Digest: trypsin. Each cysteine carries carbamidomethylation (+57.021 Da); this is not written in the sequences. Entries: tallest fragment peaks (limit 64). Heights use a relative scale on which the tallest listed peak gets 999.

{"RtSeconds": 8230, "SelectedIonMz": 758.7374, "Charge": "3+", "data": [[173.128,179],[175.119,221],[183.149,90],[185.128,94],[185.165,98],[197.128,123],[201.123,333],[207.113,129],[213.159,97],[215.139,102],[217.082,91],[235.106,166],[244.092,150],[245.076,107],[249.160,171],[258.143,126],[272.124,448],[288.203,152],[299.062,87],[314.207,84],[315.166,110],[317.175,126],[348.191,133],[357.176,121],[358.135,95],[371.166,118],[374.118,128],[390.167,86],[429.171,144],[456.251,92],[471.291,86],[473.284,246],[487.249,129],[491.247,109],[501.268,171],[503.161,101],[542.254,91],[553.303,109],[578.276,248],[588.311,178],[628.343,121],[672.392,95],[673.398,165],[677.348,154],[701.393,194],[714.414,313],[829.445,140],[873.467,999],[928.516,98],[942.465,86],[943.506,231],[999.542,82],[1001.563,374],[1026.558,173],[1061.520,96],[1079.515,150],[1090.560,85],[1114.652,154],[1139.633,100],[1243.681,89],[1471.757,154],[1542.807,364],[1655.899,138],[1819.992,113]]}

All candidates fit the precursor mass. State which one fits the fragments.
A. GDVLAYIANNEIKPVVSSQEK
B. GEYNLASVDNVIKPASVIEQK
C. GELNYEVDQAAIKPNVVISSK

The answer is GDVLAYIANNEIKPVVSSQEK, option A. b and y ions matched in the spectrum: 12 for A, 0 for B and 0 for C.

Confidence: 99%
Ions assigned: y4 = 491.25, y5 = 578.28, y6 = 677.35, y8 = 873.47, y9 = 1001.56, y10 = 1114.65, y11 = 1243.68, y13 = 1471.76, y14 = 1542.81, y15 = 1655.90, y19^3 = 701.39, b3 = 272.12, b5 = 456.25, y2-H2O = 258.14, internal-LAY = 348.19, internal-NEI = 357.18, internal-NNE = 358.14, internal-ANNE = 429.17